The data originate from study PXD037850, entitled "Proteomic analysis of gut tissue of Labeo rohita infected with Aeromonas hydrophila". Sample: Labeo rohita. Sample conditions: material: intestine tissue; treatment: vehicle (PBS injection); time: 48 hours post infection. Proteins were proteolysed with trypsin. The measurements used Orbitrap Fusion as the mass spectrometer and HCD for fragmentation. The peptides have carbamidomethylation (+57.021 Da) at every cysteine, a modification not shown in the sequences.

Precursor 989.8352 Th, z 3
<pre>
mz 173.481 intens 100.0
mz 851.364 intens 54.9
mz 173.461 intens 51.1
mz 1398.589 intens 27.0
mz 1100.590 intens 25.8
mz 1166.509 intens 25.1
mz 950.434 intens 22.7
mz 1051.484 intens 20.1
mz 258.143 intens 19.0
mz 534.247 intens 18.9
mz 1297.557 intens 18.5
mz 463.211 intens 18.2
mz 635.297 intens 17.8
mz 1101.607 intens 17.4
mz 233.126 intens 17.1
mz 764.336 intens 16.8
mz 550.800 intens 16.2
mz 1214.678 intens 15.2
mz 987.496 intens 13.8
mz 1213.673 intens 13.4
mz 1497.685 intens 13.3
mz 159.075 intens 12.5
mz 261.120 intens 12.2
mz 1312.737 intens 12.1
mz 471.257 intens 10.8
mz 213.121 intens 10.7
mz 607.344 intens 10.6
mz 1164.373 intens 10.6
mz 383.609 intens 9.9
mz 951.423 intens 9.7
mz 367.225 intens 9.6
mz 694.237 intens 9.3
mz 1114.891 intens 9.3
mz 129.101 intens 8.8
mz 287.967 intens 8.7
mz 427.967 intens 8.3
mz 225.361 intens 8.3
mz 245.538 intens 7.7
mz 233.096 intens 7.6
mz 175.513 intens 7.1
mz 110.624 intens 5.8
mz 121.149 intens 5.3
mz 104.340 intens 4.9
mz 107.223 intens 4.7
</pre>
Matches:
* SAVPYPLTTNSILIVTMDTVSETANDSK (90%)
Mods: none | Error: +1.5 ppm | Matched intensity: 39% | Bond coverage: 12 of 27 | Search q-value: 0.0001 | Precursor neutral mass: 2966.484 Da
Annotated peaks: 851.364 y(8), 1398.589 y(13), 1166.509 y(11), 950.434 y(9), 1051.484 y(10), 258.143 b(3), 534.247 y(5), 1297.557 y(12), 463.211 y(4), 635.297 y(6), 764.336 y(7), 159.075 b(2), 471.257 int PYPL, 129.101 y(1)-H2O